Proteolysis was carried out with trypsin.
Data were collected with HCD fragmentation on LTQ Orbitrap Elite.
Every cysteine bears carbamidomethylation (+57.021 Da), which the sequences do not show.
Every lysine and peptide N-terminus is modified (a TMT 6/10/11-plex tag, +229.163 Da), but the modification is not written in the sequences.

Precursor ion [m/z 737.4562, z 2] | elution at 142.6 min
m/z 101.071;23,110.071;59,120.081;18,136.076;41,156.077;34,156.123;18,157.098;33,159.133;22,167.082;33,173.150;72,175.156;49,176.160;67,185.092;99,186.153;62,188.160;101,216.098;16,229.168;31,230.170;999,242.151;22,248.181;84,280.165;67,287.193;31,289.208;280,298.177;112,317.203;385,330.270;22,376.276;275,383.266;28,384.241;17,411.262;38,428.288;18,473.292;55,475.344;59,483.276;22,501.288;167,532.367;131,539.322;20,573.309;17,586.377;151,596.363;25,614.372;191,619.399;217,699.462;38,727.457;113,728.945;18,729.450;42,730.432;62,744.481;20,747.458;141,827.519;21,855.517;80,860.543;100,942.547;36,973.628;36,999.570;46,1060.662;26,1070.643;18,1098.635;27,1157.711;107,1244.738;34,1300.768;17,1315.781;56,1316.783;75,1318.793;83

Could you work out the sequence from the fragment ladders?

The precursor's neutral mass is 1472.898 Da, given m/z 737.4562 and charge 2+.

Take water plus a proton (19.018) as the start and read the y series from the C-terminus:
y1 376.276: +357.258 = K(+229.16)
y2 475.344: +99.068 = V
y3 532.367: +57.023 = G
y4 619.399: +87.032 = S
y5 747.458: +128.059 = Q
y6 860.543: +113.085 = L/I
y7 973.628: +113.085 = L/I
y8 1060.662: +87.034 = S
y9 1157.711: +97.049 = P
Intact peptide (MH+) less the final y ion: 316.19 = S with the terminal +229.16

From the N-terminus, the b series, with one proton (1.007) as its origin:
b1 317.203: +316.196 = S with the terminal +229.16
b3 501.288: +184.085 = a mass that would fit P + S
b4 614.372: +113.084 = L/I
b5 727.457: +113.085 = L/I
b6 855.517: +128.060 = Q
b7 942.547: +87.030 = S
b8 999.570: +57.023 = G
b9 1098.635: +99.065 = V
What is left from the last b ion to MH+ less water: 357.26 = K(+229.16)

It matches SPSLLQSGVK, which is 1472.897 Da by calculation. These steps cannot tell L from I.

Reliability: 0.99
Fragment annotation: imm(Q) 101.071, int. GV 157.098, int. PS-H2O 167.082, int. PS 185.092, int. QS 216.098, cleaved tag 230.170, int. LQ 242.151, int. PSL-H2O 280.165, a1 289.208, int. PSL 298.177, b1 317.203, y1 376.276, int. PSLL 411.262, a3 473.292, y2 475.344, b3-H2O 483.276, b3 501.288, y3 532.367, int. PSLLQ 539.322, a4 586.377, b4-H2O 596.363, b4 614.372, y4 619.399, a5 699.462, b5 727.457, parent-NH3++ 728.945, y5-H2O 729.450, y5-NH3 730.432, y5 747.458, a6 827.519, b6 855.517, y6 860.543, b7 942.547, y7 973.628, b8 999.570, y8 1060.662, a9 1070.643, b9 1098.635, y9 1157.711